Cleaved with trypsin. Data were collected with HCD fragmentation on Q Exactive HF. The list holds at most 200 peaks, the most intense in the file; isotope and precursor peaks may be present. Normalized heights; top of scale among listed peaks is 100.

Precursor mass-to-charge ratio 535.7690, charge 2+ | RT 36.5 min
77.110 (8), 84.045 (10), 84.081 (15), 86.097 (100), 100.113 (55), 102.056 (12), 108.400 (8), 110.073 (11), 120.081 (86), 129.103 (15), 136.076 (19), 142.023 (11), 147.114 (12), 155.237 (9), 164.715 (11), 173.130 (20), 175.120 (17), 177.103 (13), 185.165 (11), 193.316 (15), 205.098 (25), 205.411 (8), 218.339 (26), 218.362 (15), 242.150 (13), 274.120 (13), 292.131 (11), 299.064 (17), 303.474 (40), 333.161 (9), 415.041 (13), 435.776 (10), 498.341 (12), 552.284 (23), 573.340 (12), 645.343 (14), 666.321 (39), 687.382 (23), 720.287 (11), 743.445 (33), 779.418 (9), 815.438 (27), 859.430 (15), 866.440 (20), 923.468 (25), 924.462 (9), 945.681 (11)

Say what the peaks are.
84.081 = imm(K-NH3), 86.097 = imm(L/I), 120.081 = imm(F), 129.103 = y1-H2O, 147.114 = y1, 177.103 = a2, 205.098 = b2, 274.120 = b3-H2O, 292.131 = b3, 552.284 = y5, 666.321 = y6, 779.418 = y7, 866.440 = y8, 923.468 = y9

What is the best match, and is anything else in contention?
{"FGSINSGNFK": 0.99}